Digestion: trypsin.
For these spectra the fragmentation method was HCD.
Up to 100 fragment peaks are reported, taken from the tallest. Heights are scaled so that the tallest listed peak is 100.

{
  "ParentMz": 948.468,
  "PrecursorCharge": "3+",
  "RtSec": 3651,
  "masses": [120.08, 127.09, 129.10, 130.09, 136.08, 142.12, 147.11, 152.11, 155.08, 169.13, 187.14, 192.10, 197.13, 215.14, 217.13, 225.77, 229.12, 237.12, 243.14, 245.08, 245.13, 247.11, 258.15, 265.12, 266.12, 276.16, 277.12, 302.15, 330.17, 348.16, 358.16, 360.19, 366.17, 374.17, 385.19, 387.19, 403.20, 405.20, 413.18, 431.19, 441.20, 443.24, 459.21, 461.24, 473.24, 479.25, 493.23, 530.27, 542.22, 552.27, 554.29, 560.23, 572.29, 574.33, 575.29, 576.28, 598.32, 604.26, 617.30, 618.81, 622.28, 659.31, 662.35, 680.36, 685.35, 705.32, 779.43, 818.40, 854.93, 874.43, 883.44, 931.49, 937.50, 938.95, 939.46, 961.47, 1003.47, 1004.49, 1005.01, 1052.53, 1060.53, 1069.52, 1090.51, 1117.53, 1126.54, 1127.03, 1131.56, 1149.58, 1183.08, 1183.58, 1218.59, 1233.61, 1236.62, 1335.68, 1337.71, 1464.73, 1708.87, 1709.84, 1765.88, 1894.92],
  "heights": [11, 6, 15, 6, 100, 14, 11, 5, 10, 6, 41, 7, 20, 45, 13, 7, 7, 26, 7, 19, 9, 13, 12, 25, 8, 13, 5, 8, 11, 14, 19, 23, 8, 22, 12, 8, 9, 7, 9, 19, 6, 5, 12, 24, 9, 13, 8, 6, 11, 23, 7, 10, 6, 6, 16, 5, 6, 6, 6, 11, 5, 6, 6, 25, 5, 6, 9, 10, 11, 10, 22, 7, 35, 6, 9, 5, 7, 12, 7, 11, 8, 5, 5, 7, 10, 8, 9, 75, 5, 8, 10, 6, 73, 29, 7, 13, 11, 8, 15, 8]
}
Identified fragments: 120.08 immonium F; 127.09 internal GP-CO; 129.10 y1-H2O; 130.09 y1-NH3; 136.08 immonium Y; 147.11 y1; 155.08 internal GP; 187.14 a2; 197.13 b2-H2O; 215.14 b2; 217.13 internal PF-CO; 229.12 internal LD; 237.12 internal TY-CO; 243.14 internal EI; 245.08 internal DE; 245.13 internal PF; 247.11 internal TY-H2O; 258.15 y2-H2O; 265.12 internal TY; 276.16 y2; 277.12 internal FE; 302.15 internal GPF; 330.17 internal TLD; 348.16 internal TYT-H2O; 358.16 internal LDE; 360.19 b3-H2O; 366.17 internal TYT; 374.17 internal PFE; 387.19 y3-H2O; 405.20 y3; 431.19 internal EGPF; 459.21 internal TLDE; 461.24 b4-H2O; 473.24 internal PFEV; 479.25 b4; 493.23 internal YTLD; 552.27 y4; 574.33 b5-H2O; 575.29 y10²⁺; 598.32 internal PDGTVK; 618.81 y11²⁺; 662.35 y5-H2O; 680.36 y5; 779.43 y6; 818.40 b7-H2O; 854.93 y15²⁺; 874.43 y16-H2O²⁺; 883.44 y16²⁺; 931.49 b8-H2O; 937.50 y8; 938.95 y17-H2O²⁺; 1004.49 y18²⁺; 1052.53 y9; 1060.53 b9-H2O; 1117.53 b10-H2O; 1126.54 y20²⁺; 1131.56 y10-H2O; 1149.58 y10; 1183.08 y21²⁺; 1183.58 y21²⁺ iso1; 1218.59 y11-H2O; 1233.61 y22²⁺; 1236.62 y11; 1335.68 y12; 1464.73 y13; 1708.87 y15; 1765.88 y16; 1894.92 y17
Match: LTYTLDEIEGPFEVSPDGTVKFEEK, probability 99%
Mods: none
Chemical formula: C129H195N27O45
Intensity explained: 83%
Bond coverage: 20 of 24
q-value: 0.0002